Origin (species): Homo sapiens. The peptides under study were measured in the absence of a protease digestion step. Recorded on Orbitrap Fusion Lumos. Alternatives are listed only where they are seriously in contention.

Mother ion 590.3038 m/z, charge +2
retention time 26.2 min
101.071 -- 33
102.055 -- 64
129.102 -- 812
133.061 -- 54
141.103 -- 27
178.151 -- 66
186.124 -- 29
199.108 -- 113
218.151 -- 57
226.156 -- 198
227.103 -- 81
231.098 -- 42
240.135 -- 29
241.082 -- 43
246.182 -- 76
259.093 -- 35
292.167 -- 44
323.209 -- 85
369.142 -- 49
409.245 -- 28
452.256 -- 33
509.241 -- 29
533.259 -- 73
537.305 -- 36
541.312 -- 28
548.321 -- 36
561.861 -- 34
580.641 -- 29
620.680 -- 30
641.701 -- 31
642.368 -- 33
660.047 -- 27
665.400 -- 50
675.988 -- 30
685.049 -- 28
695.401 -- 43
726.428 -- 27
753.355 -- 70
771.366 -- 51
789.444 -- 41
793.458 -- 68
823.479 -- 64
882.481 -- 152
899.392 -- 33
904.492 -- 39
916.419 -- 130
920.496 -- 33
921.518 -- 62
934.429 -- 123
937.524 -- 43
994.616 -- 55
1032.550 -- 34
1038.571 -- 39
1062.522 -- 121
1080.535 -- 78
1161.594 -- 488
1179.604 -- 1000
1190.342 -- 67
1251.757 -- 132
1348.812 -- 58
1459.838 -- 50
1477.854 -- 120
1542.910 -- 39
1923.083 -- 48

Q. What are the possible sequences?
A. EEQQKQYKV - 0.99

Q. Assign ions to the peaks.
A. y2 (246.182); y3 (409.245); y4 (537.305); y5 (665.400); y6 (793.458); y7 (921.518); b2 (259.093); b6 (771.366); b7 (934.429); b8 (1062.522); y7-NH3 (904.492); y8-H2O (1032.550); b2-H2O (241.082); b3-H2O (369.142); b6-H2O (753.355); b7-H2O (916.419); a1 (102.055); a2 (231.098); precursor (1179.604); imm. Q (101.071)

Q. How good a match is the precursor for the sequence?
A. Expected m/z 590.3039; deviation -0.1 ppm.

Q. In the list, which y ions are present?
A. y2, y3, y4, y5, y6 and y7.

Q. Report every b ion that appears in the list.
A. b2, b6, b7 and b8.